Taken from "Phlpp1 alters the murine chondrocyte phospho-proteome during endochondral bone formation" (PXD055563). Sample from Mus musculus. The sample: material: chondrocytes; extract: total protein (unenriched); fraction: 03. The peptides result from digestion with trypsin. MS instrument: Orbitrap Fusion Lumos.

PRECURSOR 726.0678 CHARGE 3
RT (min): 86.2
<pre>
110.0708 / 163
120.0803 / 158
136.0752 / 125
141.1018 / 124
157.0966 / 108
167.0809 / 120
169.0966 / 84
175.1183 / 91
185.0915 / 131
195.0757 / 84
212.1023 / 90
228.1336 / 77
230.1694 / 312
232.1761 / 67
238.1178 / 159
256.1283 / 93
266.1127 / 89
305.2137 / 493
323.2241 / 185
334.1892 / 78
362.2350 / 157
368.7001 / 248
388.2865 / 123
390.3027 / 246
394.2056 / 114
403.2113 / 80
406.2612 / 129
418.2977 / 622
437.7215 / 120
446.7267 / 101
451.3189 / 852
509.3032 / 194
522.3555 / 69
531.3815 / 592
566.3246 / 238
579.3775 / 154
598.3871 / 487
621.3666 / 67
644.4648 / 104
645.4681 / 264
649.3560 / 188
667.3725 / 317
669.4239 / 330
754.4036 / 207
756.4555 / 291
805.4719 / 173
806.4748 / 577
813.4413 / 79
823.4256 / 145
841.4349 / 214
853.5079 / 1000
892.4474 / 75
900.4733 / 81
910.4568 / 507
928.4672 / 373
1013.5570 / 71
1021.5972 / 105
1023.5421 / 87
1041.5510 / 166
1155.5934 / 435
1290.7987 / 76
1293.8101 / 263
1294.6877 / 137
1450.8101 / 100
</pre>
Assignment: (tmtpro)-GFGTSSSLNPAPSAFK(tmtpro)
Conf.: 0.99
Runners-up: -
PTMs: a TMTpro tag on the N-terminus and a TMTpro tag on K16
Chemical formula: C86[13C]14H156N20[15N]4O29
Calculated monoisotopic mass: 2175.1821 Da
Precursor mass error: -0.2 ppm
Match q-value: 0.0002
Species: Mus musculus
Measured neutral mass: 2175.182 Da
Ion assignments: 120.08 is F immonium | 141.10 is PA-CO internal | 157.10 is PS-CO internal | 167.08 is PS-H2O internal | 169.10 is PA internal | 185.09 is PS internal | 212.10 is NP internal | 228.13 is LN internal | 238.12 is APS-H2O internal | 256.13 is APS internal | 305.21 is cleaved tag | 362.24 is b1 | 451.32 is y1 | 509.30 is b2 | 566.32 is b3 | 598.39 is y2 | 649.36 is b4-H2O | 667.37 is b4 | 669.42 is y3 | 754.40 is b5 | 756.46 is y4 | 813.44 is a6 | 823.43 is b6-H2O | 841.43 is b6 | 853.51 is y5 | 900.47 is a7 | 910.46 is b7-H2O | 928.47 is b7 | 1013.56 is a8 | 1021.60 is y7 | 1023.54 is b8-H2O | 1041.55 is b8 | 1155.59 is b9